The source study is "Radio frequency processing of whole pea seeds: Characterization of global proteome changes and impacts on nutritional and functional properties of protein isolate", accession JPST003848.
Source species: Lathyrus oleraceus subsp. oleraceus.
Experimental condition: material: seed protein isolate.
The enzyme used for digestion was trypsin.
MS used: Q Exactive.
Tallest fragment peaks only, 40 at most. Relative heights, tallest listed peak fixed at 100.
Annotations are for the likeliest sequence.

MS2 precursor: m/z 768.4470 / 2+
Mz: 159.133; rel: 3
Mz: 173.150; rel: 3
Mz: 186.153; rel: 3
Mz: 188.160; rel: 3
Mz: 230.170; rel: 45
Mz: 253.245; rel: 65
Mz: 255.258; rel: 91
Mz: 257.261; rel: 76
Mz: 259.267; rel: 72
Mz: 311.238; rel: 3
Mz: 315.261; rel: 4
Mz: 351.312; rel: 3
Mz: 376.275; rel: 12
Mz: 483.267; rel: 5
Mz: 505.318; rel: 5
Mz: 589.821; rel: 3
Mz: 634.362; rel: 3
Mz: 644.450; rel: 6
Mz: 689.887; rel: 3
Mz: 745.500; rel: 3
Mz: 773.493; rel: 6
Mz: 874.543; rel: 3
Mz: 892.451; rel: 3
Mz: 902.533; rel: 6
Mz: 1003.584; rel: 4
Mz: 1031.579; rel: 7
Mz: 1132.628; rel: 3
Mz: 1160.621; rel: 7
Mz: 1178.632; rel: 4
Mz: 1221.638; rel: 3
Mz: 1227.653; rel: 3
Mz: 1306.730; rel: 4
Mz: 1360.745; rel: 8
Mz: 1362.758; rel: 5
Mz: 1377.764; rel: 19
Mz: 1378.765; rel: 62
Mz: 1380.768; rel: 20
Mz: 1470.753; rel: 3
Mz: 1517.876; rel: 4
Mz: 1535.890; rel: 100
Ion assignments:
1535.890,parent
230.170,whole tag
376.275,y1
1160.621,b6
1031.579,b5
773.493,b3
644.450,b2
902.533,b4
505.318,y2
1003.584,a5
634.362,y3
1132.628,a6
745.500,a3
874.543,a4
892.451,y5
ID: (+229.16)-GK(+229.16)EEEEK(+229.16) (fairly high, 90%)
Modified residues: a TMT 6/10/11-plex tag on the N-terminus, a TMT 6/10/11-plex tag on K2 and a TMT 6/10/11-plex tag on K7
Monoisotopic mass: 1534.8811 Da
Matched intensity: 31%
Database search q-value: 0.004